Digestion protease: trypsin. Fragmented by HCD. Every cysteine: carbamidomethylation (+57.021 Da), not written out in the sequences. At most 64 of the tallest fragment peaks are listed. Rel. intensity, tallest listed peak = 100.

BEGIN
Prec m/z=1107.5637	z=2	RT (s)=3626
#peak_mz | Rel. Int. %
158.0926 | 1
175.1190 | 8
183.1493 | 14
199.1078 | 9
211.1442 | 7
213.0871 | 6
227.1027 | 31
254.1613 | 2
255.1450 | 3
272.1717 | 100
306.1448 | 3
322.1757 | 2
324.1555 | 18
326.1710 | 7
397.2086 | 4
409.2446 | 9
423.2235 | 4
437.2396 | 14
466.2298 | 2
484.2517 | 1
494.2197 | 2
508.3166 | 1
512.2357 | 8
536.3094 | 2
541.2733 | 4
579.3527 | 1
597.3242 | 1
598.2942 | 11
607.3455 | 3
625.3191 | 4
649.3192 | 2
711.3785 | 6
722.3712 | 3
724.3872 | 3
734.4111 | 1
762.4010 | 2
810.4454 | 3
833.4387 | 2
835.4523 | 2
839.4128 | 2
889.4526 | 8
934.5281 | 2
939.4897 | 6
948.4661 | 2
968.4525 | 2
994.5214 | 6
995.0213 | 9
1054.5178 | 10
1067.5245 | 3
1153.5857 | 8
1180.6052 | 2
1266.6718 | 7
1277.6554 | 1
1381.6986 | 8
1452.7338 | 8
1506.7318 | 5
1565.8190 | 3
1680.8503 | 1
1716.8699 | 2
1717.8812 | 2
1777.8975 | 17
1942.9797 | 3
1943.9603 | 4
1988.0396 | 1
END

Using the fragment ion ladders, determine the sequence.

The precursor appears at m/z 1107.5637 with charge 2+; its neutral mass is 2213.113 Da.

The y ions, taken from the C-terminus, build up from water plus a proton (19.018):
y1 175.1190: +156.1012 = R
y2 272.1717: +97.0527 = P
y4 484.2517: +212.0800 = a gap that fits D + P (order open)
y5 541.2733: +57.0216 = G
y6 598.2942: +57.0209 = G
y7 711.3785: +113.0843 = L/I
y8 810.4454: +99.0669 = V
y9 939.4897: +129.0443 = E
y10 1054.5178: +115.0281 = D
y11 1153.5857: +99.0679 = V
y12 1266.6718: +113.0861 = L/I
y13 1381.6986: +115.0268 = D
y14 1452.7338: +71.0352 = A
y15 1565.8190: +113.0852 = L/I
y16 1680.8503: +115.0313 = D
y17 1777.8975: +97.0472 = P
y19 1988.0396: +210.1421 = a gap that fits L/I + P (order open)
From the last y ion to the whole peptide (MH+): 226.08 = a gap that fits E + P (order open)

b series, N-terminal end first, starting from the mass of a proton (1.007):
b2 227.1027: +226.0954 = a gap that fits E + P (order open)
b3 324.1555: +97.0528 = P
b4 437.2396: +113.0841 = L/I
b6 649.3192: +212.0796 = a gap that fits D + P (order open)
b7 762.4010: +113.0818 = L/I
b8 833.4387: +71.0377 = A
b9 948.4661: +115.0274 = D
b ion 1942.9797: +994.5136 = a gap of unknown composition
From the final b ion to the whole peptide (MH+ minus water): 253.13 = a gap of unknown composition

The steps fix (226.0954 Da)PLPDLADLVDEVLGG(212.0800 Da)PR, where a mass stands for residues that they leave open. Read L as L or I.

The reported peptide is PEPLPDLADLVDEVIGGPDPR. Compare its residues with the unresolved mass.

PE weighs 226.095, for the gap of 226.0954.
PD weighs 212.080, for the gap of 212.0800.
Total: 2213.122 Da calculated, 2213.113 Da from the precursor.

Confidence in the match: almost certain, 99%
Peak annotations:
- y1-NH3+, 158.0926
- y1+, 175.1190
- int(PL-CO), 183.1493
- a2+, 199.1078
- int(PL), 211.1442
- int(PD), 213.0871
- b2+, 227.1027
- y2-H2O+, 254.1613
- y2-NH3+, 255.1450
- y2+, 272.1717
- b3-H2O+, 306.1448
- b3+, 324.1555
- int(LPD), 326.1710
- int(PDLA), 397.2086
- a4+, 409.2446
- int(PLPD), 423.2235
- b4+, 437.2396
- y4+, 484.2517
- int(PDLAD), 512.2357
- int(PLPDL), 536.3094
- y5+, 541.2733
- y6+, 598.2942
- int(PLPDLA), 607.3455
- y12-NH3++, 625.3191
- b6+, 649.3192
- y7+, 711.3785
- a7+, 734.4111
- b7+, 762.4010
- y8+, 810.4454
- b8+, 833.4387
- y17++, 889.4526
- y9+, 939.4897
- b9+, 948.4661
- y19++, 994.5214
- y19++ isotope, 995.0213
- y10+, 1054.5178
- y11+, 1153.5857
- y12+, 1266.6718
- y13+, 1381.6986
- y14+, 1452.7338
- y15+, 1565.8190
- y16+, 1680.8503
- y17+, 1777.8975
- b19+, 1942.9797
- y19+, 1988.0396